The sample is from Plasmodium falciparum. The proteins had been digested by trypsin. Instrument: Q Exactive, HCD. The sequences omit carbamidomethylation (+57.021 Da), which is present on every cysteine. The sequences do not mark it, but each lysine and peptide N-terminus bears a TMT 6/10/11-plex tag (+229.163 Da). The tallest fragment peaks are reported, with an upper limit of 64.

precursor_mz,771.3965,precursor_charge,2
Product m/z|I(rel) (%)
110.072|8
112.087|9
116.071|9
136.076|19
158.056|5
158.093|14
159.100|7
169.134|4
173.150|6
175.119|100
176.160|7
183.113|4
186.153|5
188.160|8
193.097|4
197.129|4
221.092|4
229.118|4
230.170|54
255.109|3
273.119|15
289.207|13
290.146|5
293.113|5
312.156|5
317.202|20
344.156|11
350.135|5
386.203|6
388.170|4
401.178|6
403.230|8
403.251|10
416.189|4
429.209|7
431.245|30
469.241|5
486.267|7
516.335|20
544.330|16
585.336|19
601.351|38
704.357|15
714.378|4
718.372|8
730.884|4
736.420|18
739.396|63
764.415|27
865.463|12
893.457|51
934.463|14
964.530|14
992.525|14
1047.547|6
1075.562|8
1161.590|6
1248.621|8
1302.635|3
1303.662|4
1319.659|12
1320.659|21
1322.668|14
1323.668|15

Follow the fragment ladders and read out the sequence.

The precursor, m/z 771.3965 with charge state 2+, has neutral mass 1540.778 Da.

Start at 19.018 (water plus a proton) and follow the y series from the C-terminus:
y1 175.119: +156.101 = R
y2 290.146: +115.027 = D
y3 403.230: +113.084 = L/I
How far from the last y ion to MH+? 1138.56 = a gap (residues unknown)

From the N-terminus, the b series, with one proton (1.007) as its origin:
b1 317.202: +316.195 = S with the terminal +229.16
b2 431.245: +114.043 = N
b3 544.330: +113.085 = L/I
b4 601.351: +57.021 = G
b5 764.415: +163.064 = Y
b6 893.457: +129.042 = E
b7 992.525: +99.068 = V

Between the cleavages of b 992.525 and y 403.230, by the precursor mass: 147.04 = M(+15.99)

We match the spectrum to SNLGYEVM[Oxidation]LDR, calculated mass 1540.776 Da. Note that the steps do not separate L from I.

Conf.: almost certain, 99%
Ions assigned:
y1+ 175.119
y2+ 290.146
y3+ 403.230
b1+ 317.202
b2+ 431.245
b3+ 544.330
b4+ 601.351
b5+ 764.415
b6+ 893.457
b7+ 992.525
y1-NH3+ 158.093
y2-NH3+ 273.119
y3-NH3+ 386.203
y4-CH4SO+ 486.267
y5-CH4SO+ 585.336
y6-CH4SO+ 714.378
y8-CH4SO+ 934.463
y9-CH4SO+ 1047.547
y10-CH4SO+ 1161.590
b8-CH4SO+ 1075.562
a1+ 289.207
a2+ 403.251
a3+ 516.335
a5+ 736.420
a6+ 865.463
a7+ 964.530
parent-CH4SO++ 739.396
int. GY-CO 193.097
int. GY 221.092
int. EV 229.118
int. YE 293.113
int. GYE 350.135
immonium R-NH3 112.087
immonium Y 136.076
intact tag 230.170